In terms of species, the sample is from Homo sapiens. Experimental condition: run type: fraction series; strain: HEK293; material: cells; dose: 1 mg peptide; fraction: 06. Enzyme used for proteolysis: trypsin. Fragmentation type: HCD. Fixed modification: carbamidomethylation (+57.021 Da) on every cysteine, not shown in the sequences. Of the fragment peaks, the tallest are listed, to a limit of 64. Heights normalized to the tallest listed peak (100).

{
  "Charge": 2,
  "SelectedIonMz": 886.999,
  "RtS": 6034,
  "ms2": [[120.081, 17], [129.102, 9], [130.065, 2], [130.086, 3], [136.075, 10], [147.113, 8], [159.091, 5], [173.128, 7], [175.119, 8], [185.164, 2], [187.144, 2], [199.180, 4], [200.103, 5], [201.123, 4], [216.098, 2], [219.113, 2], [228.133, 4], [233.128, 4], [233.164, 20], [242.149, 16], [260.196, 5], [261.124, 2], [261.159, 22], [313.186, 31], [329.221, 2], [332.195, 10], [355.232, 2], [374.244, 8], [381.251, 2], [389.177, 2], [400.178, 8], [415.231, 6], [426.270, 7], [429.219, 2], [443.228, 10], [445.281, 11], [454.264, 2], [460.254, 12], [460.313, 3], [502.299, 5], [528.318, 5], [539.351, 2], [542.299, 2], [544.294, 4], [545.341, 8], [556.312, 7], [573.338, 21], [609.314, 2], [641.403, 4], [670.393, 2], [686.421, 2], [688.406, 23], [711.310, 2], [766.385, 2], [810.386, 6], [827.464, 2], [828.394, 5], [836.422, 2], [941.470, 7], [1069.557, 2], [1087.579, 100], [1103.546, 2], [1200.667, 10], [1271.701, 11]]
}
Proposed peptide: FILQAIPSSQPMTVLK
Certainty: very high
Modifications: none
Formula: C82H137N19O22S
Matched intensity: 71%
Backbone bonds with an ion: 9 of 15
Species: Homo sapiens
Neutral mass: 1771.983 Da
Matched peaks: 1087.58 = y10, 313.19 = int(LQA), 688.41 = y6, 261.16 = b2, 573.34 = b5, 233.16 = a2, 120.08 = immonium F, 242.15 = int(LQ), 1271.70 = y12, 1200.67 = y11, 129.10 = y1-H2O, 374.24 = b3, 545.34 = a5, 147.11 = y1, 173.13 = int(TV-CO), 426.27 = int(ILQA), 556.31 = b5-NH3, 502.30 = b4, 200.10 = int(QA), 260.20 = y2, 544.29 = y10++, 201.12 = int(TV), 460.31 = y4, 130.09 = y1-NH3, 355.23 = int(ILQ), 542.30 = int(PMTVL), 1069.56 = y10-H2O, 686.42 = b6, 429.22 = int(PMTV), 216.10 = int(SQ), 670.39 = y6-H2O